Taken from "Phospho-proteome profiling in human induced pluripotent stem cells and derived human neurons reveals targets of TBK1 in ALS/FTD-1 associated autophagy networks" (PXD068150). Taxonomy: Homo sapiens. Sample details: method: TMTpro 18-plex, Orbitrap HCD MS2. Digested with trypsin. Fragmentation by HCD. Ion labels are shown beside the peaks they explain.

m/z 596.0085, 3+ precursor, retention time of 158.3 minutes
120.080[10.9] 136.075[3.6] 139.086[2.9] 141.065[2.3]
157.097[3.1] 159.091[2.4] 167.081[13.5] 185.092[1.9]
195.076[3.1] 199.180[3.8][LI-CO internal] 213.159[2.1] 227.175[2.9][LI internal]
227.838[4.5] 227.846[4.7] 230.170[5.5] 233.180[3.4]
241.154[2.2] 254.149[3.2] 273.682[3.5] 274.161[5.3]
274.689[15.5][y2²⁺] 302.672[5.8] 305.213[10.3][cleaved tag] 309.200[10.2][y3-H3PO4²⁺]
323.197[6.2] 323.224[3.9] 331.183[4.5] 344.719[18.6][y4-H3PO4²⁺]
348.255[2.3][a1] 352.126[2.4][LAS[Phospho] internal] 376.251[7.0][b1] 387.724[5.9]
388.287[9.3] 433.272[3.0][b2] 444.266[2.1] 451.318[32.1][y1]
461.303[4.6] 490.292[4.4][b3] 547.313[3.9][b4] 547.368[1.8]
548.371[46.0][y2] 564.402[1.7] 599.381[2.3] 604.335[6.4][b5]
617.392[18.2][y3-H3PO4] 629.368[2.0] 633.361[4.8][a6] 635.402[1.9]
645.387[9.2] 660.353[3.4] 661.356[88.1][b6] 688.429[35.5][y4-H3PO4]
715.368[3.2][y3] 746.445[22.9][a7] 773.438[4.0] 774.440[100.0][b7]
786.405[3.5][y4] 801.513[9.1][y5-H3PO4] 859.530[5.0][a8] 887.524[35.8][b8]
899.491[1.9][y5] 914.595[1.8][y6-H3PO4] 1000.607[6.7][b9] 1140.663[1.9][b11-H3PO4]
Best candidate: [TMTpro]-AGGGGGLILAS[Phospho]PK[TMTpro]
Probability: 99%
Modified residues: a TMTpro tag on the N-terminus, phosphorylation on S11 and a TMTpro tag on K13; Formula: C64[13C]14H135N16[15N]4O24P; Cleavage: one end was not made by the enzyme; Residues whose order the peaks leave open: none